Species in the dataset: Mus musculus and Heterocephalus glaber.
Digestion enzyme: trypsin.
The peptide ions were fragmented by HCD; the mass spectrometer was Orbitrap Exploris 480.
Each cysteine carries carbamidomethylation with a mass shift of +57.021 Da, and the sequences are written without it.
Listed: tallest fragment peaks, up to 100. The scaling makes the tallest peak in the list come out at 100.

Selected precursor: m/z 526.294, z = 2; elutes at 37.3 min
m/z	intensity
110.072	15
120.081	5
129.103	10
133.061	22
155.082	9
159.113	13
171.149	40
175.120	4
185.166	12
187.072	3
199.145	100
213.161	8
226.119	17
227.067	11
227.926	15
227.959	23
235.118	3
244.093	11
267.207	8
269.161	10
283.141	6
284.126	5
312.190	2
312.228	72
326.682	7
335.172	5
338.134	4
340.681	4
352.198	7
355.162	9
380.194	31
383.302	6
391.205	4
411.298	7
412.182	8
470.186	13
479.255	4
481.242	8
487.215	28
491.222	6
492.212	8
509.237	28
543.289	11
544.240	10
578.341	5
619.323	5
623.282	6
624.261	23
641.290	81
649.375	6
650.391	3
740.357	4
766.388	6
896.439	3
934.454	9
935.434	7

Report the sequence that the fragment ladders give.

In neutral form, the 2+ precursor at m/z 526.294 has a mass of 1050.573 Da.

The y ions, taken from the C-terminus, build up from water plus a proton (19.018):
y1 133.061: +114.043 = N
y? 487.215: +354.154 = an open gap
y? 544.240: +57.025 = G
y? 641.290: +97.050 = P
y? 740.357: +99.067 = V
Step from the last y ion to MH+: 311.22 = an open gap

b series, reading in from the N-terminus, initial value a proton (1.007):
b2 199.145: +198.138 = perhaps V + V
b3 312.228: +113.083 = L/I
b4 411.298: +99.070 = V

So far the sequence reads [198.138 Da]LVPG[354.154 Da]N, with masses in place of the unread parts. L = Leu or Ile.

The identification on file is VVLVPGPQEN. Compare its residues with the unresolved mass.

198.138 Da is VV, whose residues add up to 198.137.
354.154 Da is PQE, whose residues add up to 354.154.
Whole peptide: calculated 1050.571 Da, measured 1050.573.

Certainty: 0.99
What each peak is:
133.061,y1 +N
487.215,y4 +PQE
544.240,y5 +G
641.290,y6 +P
740.357,y7 +V
199.145,b2 +VV
312.228,b3 +L
411.298,b4 +V
244.093,y2-H2O
470.186,y4-NH3
623.282,y6-H2O
624.261,y6-NH3
171.149,a2
383.302,a4
155.082,int. PG
185.166,int. VL-CO
213.161,int. VL
226.119,int. PQ
283.141,int. GPQ
355.162,int. PQE
380.194,int. PGPQ
412.182,int. GPQE
509.237,int. PGPQE